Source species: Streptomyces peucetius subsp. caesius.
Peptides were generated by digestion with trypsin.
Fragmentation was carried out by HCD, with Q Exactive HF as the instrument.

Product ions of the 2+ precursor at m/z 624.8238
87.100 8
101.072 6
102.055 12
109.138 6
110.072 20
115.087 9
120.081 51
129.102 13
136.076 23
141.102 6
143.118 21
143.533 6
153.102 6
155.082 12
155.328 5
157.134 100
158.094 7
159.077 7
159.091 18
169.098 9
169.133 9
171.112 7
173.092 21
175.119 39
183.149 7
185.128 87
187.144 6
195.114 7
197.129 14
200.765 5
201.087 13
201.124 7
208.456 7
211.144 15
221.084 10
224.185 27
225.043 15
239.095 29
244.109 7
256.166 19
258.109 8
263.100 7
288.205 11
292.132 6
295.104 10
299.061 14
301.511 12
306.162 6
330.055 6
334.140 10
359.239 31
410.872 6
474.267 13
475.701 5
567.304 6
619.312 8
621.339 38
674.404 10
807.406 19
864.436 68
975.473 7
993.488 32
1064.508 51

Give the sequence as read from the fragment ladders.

For precursor m/z 624.8238 and charge 2+: neutral mass 1247.633 Da.

Series: y; read from: C-terminus; start: water plus a proton (19.018):
y1 175.119: +156.101 = R
y2 288.205: +113.086 = L/I
y3 359.239: +71.034 = A
y4 474.267: +115.028 = D
y5 621.339: +147.072 = F
y6 807.406: +186.067 = W
y7 864.436: +57.030 = G
y8 993.488: +129.052 = E
y9 1064.508: +71.020 = A
Last y -> MH+ (whole peptide): 184.13 = a gap that fits A + L/I (order open)

b ladder from the N-terminus, baseline proton = 1.007:
b2 185.128: +184.121 = a gap that fits A + L/I (order open)
b3 256.166: +71.038 = A

Sequence with mass gaps: {184.121}AEGWFDALR. Any L could be I.

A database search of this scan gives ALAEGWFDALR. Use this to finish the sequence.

184.121 = AL (calculated 184.121)
Calculated mass 1247.630 Da; observed 1247.633 Da.

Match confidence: very strong, 99%
Peak annotations:
- 157.134: a_2
- 185.128: b_2
- 864.436: y_7
- 1064.508: y_9
- 120.081: Imm-F
- 175.119: y_1
- 621.339: y_5
- 993.488: y_8
- 359.239: y_3
- 173.092: internal AE-CO
- 807.406: y_6
- 256.166: b_3
- 159.091: Imm-W
- 201.087: internal AE
- 474.267: y_4
- 102.055: Imm-E
- 288.205: y_2
- 334.140: internal FDA
- 258.109: internal AEG
- 158.094: y_1-NH3
- 975.473: y_8-H2O
- 244.109: internal GW